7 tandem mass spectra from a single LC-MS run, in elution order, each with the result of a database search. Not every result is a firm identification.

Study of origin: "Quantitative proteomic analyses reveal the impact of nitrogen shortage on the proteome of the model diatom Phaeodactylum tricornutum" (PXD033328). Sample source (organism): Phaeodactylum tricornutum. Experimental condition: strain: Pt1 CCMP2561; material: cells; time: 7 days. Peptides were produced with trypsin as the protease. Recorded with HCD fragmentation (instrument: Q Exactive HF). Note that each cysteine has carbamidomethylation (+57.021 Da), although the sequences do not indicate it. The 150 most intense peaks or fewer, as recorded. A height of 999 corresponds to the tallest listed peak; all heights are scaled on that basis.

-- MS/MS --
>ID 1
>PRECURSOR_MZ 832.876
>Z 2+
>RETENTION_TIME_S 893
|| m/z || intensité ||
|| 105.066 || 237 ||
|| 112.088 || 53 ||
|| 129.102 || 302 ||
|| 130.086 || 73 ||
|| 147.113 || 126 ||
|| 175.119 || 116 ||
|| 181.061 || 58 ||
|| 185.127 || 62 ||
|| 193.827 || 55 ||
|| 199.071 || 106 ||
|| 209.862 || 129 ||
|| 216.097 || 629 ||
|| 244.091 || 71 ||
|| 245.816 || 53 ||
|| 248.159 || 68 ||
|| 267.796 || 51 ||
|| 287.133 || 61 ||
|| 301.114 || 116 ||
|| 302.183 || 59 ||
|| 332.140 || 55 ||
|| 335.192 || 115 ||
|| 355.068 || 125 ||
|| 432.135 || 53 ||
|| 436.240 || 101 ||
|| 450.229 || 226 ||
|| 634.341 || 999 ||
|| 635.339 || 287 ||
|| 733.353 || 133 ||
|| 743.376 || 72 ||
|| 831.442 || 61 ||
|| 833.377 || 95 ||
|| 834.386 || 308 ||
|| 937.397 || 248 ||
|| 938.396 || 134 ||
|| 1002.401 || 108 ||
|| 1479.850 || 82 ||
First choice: SQAN[Deamidated]GNDNDIPTTTSK at M+1
Estimated probability: 65%
Other contenders: SQANGNDN[Deamidated]DIPTTTSK at M+1, probability 10%; SQANGN[Deamidated]DNDIPTTTSK at M+1, probability 10%; something unlisted, probability 15%
Annotated peaks for the leading candidate:
y_6 634.341
b_2 216.097
y_1-H2O 129.102
y_6 iso1 635.339
y_1 147.113
y_3 335.192
b_2-NH3 199.071
y_4 436.240
y_1-NH3 130.086
internal AN[Deamidated]G 244.091
b_3 287.133

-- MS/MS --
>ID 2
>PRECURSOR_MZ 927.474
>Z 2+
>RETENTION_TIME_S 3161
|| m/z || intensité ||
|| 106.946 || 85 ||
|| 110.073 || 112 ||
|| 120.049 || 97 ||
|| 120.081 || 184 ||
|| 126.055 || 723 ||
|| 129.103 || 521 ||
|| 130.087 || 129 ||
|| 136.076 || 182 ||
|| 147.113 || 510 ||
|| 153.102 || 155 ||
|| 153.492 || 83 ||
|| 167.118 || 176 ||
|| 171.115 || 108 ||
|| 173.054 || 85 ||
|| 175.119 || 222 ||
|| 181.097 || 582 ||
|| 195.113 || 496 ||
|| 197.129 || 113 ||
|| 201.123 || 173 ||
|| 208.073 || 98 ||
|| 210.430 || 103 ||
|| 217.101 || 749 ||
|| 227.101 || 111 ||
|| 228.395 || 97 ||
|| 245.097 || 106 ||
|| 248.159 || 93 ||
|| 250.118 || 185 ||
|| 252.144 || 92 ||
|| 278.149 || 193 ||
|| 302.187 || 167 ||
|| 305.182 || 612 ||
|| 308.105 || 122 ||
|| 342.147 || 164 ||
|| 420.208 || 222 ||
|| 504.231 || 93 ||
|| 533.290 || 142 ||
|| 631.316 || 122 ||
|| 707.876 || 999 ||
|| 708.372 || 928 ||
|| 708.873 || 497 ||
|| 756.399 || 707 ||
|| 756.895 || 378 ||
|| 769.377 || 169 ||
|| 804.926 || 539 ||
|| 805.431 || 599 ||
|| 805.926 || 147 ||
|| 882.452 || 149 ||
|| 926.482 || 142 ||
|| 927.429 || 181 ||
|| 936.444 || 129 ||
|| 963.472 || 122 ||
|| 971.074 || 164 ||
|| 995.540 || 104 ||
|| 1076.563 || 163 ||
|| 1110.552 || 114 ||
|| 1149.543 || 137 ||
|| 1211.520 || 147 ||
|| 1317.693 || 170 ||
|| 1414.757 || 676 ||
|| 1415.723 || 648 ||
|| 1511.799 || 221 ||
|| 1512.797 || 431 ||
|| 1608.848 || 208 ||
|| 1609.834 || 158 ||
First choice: M[Oxidation]PPPPPSESATVLIDGTK at M+1
Estimated probability: 99%
Theoretical neutral mass: 1851.9288 Da
Explained intensity: 71%
Order not fixed by the main ion series: M1-P2, P6-L13
Annotated peaks:
y_14^2+ 707.876
y_14^2+ iso1 708.372
a_2 217.101
y_15^2+ 756.399
y_14 1414.757
b_14-H2O 1415.723
y_3 305.182
y_16^2+ iso1 805.431
b_2-CH4SO 181.097
y_16^2+ 804.926
y_1-H2O 129.103
y_1 147.113
y_14^2+ iso2 708.873
internal PP 195.113
y_15 iso1 1512.797
y_15^2+ iso1 756.895
y_4 420.208
y_15 1511.799
y_16 1608.848
b_3-CH4SO 278.149
internal PP-CO 167.118
internal TV 201.123
y_13 1317.693
b_3 342.147
y_16^2+ iso2 805.926
y_5 533.290
y_1-NH3 130.087
b_2 245.097
a_1 120.049
y_2 248.159
internal DG 173.054

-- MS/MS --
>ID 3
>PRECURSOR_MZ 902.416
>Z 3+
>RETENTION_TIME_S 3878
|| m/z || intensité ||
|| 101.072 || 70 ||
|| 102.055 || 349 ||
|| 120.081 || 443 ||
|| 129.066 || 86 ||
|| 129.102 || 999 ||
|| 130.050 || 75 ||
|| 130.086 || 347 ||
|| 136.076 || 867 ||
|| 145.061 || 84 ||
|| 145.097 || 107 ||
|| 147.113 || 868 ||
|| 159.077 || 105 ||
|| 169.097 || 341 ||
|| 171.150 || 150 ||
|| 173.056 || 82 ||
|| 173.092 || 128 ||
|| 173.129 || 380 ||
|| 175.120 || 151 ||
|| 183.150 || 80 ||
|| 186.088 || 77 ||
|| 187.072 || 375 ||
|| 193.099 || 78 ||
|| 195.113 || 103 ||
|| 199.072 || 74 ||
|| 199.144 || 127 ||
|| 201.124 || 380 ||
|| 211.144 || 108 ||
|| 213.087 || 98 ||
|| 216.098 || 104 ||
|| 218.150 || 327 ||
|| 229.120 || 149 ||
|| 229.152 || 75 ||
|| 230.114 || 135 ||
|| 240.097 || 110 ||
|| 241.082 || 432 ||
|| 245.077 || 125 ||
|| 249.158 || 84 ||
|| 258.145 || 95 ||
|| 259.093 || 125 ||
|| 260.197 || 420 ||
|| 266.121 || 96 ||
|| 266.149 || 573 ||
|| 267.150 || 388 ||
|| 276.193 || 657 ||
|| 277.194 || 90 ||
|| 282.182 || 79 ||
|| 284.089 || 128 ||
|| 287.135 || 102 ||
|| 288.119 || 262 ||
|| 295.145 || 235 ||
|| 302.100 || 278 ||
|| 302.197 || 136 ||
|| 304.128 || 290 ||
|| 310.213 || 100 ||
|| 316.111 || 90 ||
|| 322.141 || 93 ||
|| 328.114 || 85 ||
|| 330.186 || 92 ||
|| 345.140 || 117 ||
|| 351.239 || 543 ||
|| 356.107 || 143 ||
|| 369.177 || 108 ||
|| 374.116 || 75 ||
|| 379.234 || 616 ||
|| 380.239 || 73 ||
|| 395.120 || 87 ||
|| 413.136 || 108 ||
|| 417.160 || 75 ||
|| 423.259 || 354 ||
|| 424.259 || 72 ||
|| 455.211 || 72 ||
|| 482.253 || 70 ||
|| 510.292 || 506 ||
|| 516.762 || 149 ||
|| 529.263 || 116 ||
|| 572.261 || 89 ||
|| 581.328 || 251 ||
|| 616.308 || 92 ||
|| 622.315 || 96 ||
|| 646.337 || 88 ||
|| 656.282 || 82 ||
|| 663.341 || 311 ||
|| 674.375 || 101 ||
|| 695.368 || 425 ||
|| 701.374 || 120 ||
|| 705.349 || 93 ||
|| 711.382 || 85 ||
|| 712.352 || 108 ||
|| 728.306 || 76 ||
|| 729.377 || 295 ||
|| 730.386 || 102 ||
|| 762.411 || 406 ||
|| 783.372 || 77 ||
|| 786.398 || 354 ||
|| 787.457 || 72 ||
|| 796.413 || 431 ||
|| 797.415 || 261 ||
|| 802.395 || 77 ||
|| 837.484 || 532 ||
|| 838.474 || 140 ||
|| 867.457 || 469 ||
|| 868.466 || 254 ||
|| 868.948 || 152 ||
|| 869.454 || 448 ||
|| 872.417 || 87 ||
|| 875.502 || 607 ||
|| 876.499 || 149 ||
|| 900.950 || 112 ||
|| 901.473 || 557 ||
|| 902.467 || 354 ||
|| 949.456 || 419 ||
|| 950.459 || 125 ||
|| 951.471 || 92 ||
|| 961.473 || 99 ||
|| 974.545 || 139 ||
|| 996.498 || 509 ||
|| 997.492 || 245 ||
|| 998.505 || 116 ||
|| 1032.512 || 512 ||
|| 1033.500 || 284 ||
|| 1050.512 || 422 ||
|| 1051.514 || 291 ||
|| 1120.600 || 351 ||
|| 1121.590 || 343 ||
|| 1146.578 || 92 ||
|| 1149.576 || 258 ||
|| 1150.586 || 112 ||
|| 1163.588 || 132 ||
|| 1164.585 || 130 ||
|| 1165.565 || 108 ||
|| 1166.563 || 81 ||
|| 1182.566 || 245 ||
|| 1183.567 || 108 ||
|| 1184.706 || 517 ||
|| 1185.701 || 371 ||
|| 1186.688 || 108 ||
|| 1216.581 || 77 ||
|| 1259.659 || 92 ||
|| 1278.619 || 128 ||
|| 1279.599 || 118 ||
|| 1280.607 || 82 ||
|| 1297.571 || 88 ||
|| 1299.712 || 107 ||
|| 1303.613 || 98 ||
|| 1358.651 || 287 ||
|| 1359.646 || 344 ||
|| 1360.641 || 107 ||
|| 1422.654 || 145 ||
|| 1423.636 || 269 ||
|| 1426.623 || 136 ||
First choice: KVDGESLGYTVEEDGEEATNASYIK at M+1
Estimated probability: 99%
Theoretical neutral mass: 2703.2399 Da
Explained intensity: 40%
Order not fixed by the main ion series: K1-E5, S6-L7, G15-E16
Annotated peaks:
y_1-H2O 129.102
y_1 147.113
immonium Y 136.076
b_10-H2O 1032.512
y_9 996.498
y_4 510.292
y_8 867.457
y_7 796.413
y_6 695.368
b_10 1050.512
y_2 260.197
b_9 949.456
y_3 423.259
b_8 786.398
immonium E 102.055
y_1-NH3 130.086
b_7 729.377
b_10 iso1 1051.514
internal GYT-H2O 304.128
internal DGE 302.100
y_7 iso1 797.415
b_11 1149.576
y_8 iso1 868.466
y_5 581.328
y_11 1182.566
b_10-H2O^2+ 516.762
internal EED-H2O 356.107
y_13 1426.623
b_12 1278.619
internal DGE-H2O 284.089
b_9 iso1 950.459
y_12-H2O 1279.599
b_5 529.263
b_11 iso1 1150.586
y_11 iso1 1183.567
b_7-NH3 712.352
b_2-NH3 211.144
b_7 iso1 730.386
internal ATN 287.135
internal SLG 258.145
internal GYT 322.141
b_9 iso2 951.471
internal GEE 316.111
y_12 1297.571
y_12-H2O iso1 1280.607
internal EED 374.116
y_3 iso1 424.259

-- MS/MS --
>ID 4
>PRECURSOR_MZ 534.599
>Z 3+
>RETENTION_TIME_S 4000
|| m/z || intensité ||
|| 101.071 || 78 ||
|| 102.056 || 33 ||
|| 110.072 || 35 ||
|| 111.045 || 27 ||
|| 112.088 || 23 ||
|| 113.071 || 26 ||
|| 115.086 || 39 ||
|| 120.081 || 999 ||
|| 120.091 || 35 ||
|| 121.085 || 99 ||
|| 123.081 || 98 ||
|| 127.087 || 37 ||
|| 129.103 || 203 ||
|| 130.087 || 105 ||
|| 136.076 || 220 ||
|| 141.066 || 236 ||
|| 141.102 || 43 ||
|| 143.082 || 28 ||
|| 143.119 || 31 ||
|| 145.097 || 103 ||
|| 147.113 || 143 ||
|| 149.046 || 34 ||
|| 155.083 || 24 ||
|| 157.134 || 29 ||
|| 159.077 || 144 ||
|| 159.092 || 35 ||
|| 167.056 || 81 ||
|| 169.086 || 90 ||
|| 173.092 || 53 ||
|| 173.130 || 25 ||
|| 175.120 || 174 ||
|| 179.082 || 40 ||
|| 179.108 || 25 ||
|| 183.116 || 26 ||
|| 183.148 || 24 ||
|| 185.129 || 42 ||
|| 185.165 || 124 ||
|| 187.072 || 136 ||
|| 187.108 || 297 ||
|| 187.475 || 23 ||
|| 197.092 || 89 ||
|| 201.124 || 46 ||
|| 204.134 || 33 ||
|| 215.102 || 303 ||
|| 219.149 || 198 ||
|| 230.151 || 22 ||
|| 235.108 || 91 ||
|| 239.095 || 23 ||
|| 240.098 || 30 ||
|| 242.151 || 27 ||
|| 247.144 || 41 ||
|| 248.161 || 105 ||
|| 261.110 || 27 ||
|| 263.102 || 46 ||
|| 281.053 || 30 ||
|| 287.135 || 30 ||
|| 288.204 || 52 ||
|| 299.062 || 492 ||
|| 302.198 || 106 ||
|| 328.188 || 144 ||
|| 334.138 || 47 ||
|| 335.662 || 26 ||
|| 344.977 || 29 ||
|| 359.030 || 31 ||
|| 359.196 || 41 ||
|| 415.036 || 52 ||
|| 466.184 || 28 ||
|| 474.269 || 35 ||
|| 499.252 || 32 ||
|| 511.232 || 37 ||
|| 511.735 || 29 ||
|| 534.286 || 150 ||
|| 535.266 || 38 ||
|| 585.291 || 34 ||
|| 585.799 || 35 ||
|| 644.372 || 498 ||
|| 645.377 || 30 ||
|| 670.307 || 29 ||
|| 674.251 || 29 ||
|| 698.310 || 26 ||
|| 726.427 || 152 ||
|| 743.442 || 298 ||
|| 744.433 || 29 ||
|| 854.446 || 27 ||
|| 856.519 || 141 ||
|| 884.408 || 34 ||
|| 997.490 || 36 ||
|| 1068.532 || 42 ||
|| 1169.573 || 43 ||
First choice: ADFVTALAEQTGQTK with a sodium ion in place of a proton (+21.982 Da); the site is not settled
Estimated probability: 75%
Other contenders: something unlisted, probability 25%
Annotated peaks:
immonium F 120.081
y_1-H2O 129.103
a_2 159.077
y_1 147.113
b_2 187.072
y_2 248.161
y_1-NH3 130.087
immonium F iso1 121.085
immonium Q 101.071
b_3 334.138
y_11 1169.573
y_10 1068.532
y_3-NH3 359.196
y_9 997.490
y_8 884.408
y_11^2+ 585.291
y_9^2+ 499.252
internal QTG 287.135
y_2-H2O 230.151

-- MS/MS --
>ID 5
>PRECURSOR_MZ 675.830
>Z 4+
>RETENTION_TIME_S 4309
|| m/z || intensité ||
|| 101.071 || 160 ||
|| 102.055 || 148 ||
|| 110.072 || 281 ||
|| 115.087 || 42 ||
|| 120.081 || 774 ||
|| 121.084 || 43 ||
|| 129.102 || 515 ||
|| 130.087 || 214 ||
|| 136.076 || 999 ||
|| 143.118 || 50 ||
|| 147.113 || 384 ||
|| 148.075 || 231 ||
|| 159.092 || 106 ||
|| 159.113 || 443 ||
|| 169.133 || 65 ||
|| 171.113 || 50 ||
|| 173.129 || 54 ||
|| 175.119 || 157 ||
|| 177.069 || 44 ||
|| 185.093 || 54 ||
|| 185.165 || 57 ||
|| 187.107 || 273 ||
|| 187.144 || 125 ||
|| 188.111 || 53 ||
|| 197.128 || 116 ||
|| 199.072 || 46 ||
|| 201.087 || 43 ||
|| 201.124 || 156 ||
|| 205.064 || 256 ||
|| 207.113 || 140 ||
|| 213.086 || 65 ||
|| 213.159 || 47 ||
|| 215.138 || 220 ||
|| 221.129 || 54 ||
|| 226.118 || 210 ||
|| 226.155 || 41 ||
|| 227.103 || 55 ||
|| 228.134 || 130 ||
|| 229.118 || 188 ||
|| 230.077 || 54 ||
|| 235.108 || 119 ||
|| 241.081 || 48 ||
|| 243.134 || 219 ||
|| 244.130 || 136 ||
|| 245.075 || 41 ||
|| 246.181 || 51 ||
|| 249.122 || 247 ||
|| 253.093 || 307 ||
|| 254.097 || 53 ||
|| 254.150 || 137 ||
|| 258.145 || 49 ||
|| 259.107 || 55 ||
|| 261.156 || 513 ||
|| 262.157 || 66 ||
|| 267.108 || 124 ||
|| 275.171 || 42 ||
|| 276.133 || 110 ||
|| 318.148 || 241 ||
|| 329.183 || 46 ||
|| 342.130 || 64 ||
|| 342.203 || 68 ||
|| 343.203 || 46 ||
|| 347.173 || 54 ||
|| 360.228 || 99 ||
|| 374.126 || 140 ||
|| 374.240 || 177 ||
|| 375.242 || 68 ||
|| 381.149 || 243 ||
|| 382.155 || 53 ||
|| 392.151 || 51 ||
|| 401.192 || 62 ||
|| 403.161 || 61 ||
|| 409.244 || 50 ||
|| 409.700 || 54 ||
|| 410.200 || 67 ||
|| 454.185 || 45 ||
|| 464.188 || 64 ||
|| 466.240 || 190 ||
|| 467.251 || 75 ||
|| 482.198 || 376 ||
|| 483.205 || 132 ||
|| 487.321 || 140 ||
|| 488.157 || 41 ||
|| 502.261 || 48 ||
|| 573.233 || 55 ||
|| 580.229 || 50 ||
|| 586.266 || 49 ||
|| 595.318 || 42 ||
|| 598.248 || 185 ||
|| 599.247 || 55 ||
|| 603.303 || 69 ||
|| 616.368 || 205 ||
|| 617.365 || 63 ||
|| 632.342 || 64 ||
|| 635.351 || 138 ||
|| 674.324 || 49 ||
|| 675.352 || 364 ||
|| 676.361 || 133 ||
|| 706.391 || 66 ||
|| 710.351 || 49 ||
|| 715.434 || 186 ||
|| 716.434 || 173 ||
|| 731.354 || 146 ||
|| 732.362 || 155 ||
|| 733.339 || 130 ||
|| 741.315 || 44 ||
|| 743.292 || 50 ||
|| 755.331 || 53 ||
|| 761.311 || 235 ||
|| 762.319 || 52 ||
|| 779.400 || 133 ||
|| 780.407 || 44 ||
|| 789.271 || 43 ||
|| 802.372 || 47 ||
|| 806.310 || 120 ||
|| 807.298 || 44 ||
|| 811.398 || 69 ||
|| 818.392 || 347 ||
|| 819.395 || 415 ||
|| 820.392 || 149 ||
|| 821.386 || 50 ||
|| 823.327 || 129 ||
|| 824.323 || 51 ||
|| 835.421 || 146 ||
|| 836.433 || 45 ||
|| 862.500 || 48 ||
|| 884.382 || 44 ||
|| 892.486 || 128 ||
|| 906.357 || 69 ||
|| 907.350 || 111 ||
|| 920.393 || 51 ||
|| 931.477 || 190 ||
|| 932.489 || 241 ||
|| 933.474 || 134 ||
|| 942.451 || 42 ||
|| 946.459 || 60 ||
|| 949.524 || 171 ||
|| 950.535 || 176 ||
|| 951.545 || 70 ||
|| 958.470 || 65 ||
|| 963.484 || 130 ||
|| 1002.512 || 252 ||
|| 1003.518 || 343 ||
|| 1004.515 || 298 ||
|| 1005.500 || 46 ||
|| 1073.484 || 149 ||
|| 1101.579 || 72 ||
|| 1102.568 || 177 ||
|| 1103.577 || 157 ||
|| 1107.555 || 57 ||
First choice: HETTEYLLDEPGHFVIDASGNVQK at M+1
Estimated probability: 80%
Other contenders: something unlisted, probability 20%
Annotated peaks:
immonium Y 136.076
immonium F 120.081
y_1-H2O 129.102
y_8 iso1 819.395
y_1 147.113
y_8 818.392
immonium H 110.072
y_9 iso1 932.489
b_6 761.311
y_1-NH3 130.087
y_9 931.477
y_9^2+ 466.240
b_5 598.248
y_3 374.240
immonium Q 101.071
y_8 iso2 820.392
immonium E 102.055
b_2 267.108
b_4^2+ 235.108
internal FVI 360.228
internal LLD 342.203
y_3 iso1 375.242
y_8^2+ iso1 410.200
internal DEP 342.130
y_6 632.342
y_8-NH3^2+ 401.192
y_20-NH3^2+ 1107.555
b_5 iso1 599.247
y_8^2+ 409.700
b_6 iso1 762.319
b_6-H2O 743.292
b_5-H2O 580.229
y_2-NH3 258.145
immonium F iso1 121.084
y_2 275.171

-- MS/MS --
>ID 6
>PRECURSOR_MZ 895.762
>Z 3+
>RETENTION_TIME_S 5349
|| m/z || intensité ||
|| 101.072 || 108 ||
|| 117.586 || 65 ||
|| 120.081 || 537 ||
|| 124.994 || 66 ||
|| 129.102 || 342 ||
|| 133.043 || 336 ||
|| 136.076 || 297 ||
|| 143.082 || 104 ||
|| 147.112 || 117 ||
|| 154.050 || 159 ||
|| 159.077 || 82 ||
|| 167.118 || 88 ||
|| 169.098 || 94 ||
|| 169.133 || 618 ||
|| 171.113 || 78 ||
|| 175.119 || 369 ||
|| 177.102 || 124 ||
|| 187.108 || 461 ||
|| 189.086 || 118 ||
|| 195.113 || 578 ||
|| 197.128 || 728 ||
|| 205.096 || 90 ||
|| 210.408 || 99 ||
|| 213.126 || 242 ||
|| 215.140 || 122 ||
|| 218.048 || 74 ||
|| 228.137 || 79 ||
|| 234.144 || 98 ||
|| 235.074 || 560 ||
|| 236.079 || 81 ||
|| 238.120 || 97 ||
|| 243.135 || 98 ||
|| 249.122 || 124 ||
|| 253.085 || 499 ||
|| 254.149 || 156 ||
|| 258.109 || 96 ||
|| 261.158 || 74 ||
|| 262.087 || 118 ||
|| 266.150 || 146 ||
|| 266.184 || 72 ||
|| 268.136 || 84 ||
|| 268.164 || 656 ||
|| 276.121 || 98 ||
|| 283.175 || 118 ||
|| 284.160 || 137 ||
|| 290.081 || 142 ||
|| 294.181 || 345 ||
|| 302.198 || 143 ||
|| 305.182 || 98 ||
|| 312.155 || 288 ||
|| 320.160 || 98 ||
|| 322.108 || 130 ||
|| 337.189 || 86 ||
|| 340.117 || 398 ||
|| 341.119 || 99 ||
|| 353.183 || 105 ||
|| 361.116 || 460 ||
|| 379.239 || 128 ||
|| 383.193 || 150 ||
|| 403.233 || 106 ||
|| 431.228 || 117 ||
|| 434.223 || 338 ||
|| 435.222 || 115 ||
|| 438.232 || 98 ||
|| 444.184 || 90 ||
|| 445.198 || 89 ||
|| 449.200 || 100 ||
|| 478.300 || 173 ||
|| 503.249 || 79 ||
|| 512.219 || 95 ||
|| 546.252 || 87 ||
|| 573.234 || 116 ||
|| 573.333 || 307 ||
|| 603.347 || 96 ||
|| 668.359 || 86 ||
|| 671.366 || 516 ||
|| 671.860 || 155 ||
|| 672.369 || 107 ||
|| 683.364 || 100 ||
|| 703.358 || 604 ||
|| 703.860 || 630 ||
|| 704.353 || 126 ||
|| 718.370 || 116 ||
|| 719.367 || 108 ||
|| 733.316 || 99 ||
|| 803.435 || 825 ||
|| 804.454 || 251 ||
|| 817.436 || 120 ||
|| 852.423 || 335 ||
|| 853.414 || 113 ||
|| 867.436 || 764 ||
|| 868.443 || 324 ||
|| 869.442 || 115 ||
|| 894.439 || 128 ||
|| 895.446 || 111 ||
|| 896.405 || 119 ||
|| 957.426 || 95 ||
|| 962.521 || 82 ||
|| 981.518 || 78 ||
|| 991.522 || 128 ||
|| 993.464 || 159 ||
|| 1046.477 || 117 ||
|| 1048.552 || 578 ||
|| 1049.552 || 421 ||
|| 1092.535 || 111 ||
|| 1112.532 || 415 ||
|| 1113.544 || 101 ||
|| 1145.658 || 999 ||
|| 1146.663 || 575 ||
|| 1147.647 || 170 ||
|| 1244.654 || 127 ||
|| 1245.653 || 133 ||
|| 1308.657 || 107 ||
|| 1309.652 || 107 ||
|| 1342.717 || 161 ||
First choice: DVPVAYLTCN[Deamidated]GSPPVGSTPSLM[Oxidation]TFR at M+2
Estimated probability: 75%
Other contenders: something unlisted, probability 25%
Annotated peaks:
y_7-CH4SO 803.435
y_7 867.436
internal PVA 268.164
y_13^2+ iso1 703.860
y_13^2+ 703.358
immonium F 120.081
a_2 187.108
y_10 1112.532
y_1 175.119
internal PPV 294.181
y_7^2+ 434.223
immonium C(cam) 133.043
y_7 iso1 868.443
immonium Y 136.076
b_3 312.155
internal PVG 254.149
a_3 284.160
y_12-CH4SO iso1 1245.653
y_9-CH4SO 991.522
y_12-CH4SO 1244.654
internal PVAY 431.228
y_7 iso2 869.442
y_12 iso1 1309.652
y_12 1308.657
y_10 iso1 1113.544
internal PPVGS 438.232

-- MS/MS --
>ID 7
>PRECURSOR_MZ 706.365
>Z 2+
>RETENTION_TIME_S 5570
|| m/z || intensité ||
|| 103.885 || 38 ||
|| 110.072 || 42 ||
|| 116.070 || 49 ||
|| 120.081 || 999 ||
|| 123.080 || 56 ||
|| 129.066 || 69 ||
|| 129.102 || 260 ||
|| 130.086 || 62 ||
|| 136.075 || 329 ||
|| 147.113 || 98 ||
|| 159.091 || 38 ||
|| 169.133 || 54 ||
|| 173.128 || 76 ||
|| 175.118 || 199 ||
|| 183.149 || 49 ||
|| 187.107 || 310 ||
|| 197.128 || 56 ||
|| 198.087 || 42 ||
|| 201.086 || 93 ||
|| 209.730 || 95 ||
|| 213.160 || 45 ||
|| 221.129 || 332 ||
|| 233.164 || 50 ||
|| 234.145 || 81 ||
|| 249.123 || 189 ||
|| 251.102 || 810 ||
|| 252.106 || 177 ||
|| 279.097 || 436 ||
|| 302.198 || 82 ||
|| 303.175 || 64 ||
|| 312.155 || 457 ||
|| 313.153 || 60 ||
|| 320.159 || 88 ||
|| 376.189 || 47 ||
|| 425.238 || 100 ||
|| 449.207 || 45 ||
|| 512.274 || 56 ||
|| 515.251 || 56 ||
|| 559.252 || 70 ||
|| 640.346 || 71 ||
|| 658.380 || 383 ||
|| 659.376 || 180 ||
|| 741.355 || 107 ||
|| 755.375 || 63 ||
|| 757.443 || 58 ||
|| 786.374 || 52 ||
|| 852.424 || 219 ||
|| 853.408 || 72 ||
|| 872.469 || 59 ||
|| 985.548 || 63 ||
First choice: DYFLDVPVDISK at M+1
Estimated probability: 99%
Theoretical neutral mass: 1409.7078 Da
Explained intensity: 59%
Order not fixed by the main ion series: D1-Y2, P7-I10
Annotated peaks:
immonium F 120.081
a_2 251.102
internal DVP 312.155
b_2 279.097
y_6 658.380
immonium Y 136.075
y_1-H2O 129.102
a_2 iso1 252.106
internal LDVP 425.238
y_1 147.113
y_2 234.145
y_9 985.548
y_1-NH3 130.086
y_8 872.469
y_7 757.443
internal VP 197.128
internal VP-CO 169.133